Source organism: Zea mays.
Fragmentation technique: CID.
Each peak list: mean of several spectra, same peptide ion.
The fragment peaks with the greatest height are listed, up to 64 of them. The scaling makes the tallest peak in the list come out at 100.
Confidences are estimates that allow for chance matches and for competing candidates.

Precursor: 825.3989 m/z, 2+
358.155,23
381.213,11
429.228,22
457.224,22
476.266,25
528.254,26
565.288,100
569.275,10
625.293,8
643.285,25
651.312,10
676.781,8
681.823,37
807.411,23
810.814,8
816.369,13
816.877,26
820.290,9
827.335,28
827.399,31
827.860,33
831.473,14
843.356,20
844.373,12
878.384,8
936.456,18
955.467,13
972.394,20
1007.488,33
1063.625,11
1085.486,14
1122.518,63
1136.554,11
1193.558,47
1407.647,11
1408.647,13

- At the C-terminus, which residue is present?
  K, lysine.

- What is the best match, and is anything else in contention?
  LEDVADAEELPSFSK
Confidence: 99%

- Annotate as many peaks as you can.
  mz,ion
565.288,y5
1122.518,y10
1193.558,y11
1007.488,y9
528.254,b5
816.877,p-NH3(2+)
643.285,b6
807.411,y7
358.155,b3
429.228,a4
457.224,b4
843.356,b8
972.394,b9
936.456,y8
1085.486,b10
1408.647,y13+i
816.369,p-H2O(2+)
844.373,b8+i
1407.647,y13
381.213,y3